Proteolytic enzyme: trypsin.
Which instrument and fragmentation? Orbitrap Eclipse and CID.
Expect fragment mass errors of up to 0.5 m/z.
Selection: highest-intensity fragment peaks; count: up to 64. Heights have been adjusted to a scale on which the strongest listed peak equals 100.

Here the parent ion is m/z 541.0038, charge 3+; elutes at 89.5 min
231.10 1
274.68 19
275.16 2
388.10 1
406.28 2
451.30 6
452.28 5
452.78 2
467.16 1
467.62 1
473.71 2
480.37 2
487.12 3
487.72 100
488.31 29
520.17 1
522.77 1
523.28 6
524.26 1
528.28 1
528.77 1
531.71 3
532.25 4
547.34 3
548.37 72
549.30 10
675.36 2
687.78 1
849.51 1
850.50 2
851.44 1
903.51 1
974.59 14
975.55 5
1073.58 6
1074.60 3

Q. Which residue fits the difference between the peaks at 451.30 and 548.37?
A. Measured gap 97.07 versus residue mass 97.05: a match to proline (P).

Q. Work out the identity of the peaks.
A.
mz,ion
451.30,y1 +K(+304.21)
548.37,y2 +P
274.68,y2++
675.36,b3 +(+304.21)-WAI
903.51,b5 +ID
974.59,b6 +A
487.72,b6++
1073.58,b7 +V
549.30,y2 isotope
975.55,b6 isotope
1074.60,b7 isotope

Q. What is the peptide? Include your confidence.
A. (+304.21)-WAIIDAVPK(+304.21) (confidence 99%)

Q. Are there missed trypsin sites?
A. Zero missed sites.

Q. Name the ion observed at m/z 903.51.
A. The peak at m/z 903.51 is b5: the first 5 residues (WAIID), charge 1+.

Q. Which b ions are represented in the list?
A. b3, b5, b6 and b7.

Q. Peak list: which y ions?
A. y1 and y2.